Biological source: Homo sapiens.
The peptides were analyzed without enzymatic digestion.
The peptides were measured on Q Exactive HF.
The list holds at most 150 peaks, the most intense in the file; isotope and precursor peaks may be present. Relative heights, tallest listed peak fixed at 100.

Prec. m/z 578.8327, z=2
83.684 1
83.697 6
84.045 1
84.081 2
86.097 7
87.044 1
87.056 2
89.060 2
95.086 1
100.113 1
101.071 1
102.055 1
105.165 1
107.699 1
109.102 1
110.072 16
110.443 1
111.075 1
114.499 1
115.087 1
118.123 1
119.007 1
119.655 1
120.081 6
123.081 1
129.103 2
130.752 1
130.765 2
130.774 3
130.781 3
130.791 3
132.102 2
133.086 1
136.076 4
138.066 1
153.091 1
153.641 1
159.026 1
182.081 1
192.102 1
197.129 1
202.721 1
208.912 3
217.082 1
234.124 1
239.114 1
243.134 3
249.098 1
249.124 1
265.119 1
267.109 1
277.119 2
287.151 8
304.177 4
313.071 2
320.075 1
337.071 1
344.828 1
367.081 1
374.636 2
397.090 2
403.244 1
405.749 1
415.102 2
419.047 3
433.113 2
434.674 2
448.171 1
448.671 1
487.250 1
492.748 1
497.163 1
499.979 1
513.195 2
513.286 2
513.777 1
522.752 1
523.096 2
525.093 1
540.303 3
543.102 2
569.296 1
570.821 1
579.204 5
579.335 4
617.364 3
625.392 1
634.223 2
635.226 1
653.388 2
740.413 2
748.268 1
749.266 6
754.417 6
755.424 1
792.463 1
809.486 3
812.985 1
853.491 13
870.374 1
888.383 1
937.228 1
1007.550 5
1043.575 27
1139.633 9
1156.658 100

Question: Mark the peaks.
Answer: y1 +L at 132.10 | y5 at 617.36 | y6 +H at 754.42 | y7 +V at 853.49 | b2 +FR at 304.18 | b3 +V at 403.24 | b4 +H at 540.30 | b5 +I at 653.39 | b6 +R at 809.49 | b8(2+) +SE at 513.29 | y2-H2O at 243.13 | y4-NH3 at 487.25 | b2-NH3 at 287.15 | b6-NH3 at 792.46 | b8-H2O at 1007.55 | a5 at 625.39 | prec at 1156.66 | imm. E-H2O at 84.05 | imm. L/I at 86.10 | imm. E at 102.06 | imm. H at 110.07 | imm. F at 120.08 | imm. H isotope at 111.08 | y6 isotope at 755.42

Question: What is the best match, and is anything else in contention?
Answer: FRVHIRSEL, secure

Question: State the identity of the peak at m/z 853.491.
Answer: mz=853.491; ion=y7; description=the last 7 residues (VHIRSEL), charge 1+

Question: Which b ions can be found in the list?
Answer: b2, b3, b4, b5, b6 and b8.

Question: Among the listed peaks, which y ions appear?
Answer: y1, y5, y6 and y7.